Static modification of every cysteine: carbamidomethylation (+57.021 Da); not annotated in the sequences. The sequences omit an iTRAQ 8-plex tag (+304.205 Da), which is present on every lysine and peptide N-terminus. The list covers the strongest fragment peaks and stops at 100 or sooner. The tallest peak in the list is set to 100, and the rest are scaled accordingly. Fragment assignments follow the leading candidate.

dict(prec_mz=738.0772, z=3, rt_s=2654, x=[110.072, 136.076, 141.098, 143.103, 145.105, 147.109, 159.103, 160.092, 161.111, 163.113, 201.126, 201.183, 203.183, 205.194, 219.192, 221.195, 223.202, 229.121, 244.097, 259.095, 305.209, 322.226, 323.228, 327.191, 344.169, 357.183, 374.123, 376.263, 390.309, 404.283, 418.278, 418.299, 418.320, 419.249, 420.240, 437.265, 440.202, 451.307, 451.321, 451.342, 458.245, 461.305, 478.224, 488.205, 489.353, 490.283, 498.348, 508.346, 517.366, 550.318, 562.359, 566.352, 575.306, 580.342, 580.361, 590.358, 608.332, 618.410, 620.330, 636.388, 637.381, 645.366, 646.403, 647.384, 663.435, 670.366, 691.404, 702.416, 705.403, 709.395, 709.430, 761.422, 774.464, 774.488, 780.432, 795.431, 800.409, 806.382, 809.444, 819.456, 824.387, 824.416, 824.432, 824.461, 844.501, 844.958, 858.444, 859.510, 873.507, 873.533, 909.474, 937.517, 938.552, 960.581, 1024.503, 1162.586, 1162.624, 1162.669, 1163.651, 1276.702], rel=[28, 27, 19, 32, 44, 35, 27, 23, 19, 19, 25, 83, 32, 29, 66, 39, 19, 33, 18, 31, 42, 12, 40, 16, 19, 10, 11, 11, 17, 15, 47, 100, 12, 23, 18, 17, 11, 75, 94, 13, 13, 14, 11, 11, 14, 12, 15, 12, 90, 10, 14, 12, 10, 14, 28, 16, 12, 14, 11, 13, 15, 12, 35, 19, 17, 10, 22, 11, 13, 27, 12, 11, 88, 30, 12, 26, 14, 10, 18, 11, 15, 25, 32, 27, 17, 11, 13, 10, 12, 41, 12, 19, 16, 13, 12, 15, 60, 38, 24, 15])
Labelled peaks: 451.32 y_1 +K; 580.36 y_2 +E; 709.40 y_3 +E; 824.43 y_4 +D; 937.52 y_5 +I; 418.30 b_1 +L; 517.37 b_2 +V; 646.40 b_3 +E; 774.46 b_4 +Q; 873.53 b_5 +V; 960.58 b_6 +S; 1162.62 b_8 +SD; 562.36 y_2-H2O; 691.40 y_3-H2O; 390.31 a_1; 618.41 a_3; 374.12 internal-DEE
Ranked matches:
1. LVEQVSSDIIDEEK - 99%
PTMs: only the fixed ones
Error: +0.1 ppm
Matched intensity: 29%
Backbone bonds with an ion: 12 of 13
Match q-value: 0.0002
Measured neutral mass: 2211.210 Da
Stretches of unproven order: S7-D8

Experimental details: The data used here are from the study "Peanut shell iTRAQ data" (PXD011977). The biological source of the sample is Arachis hypogaea. The sample: run type: fraction series; material: shell; extract: high-pH reversed-phase peptide fraction; itraq channels: mixed treatment conditions. Digestion: trypsin. Acquired on TripleTOF 5600.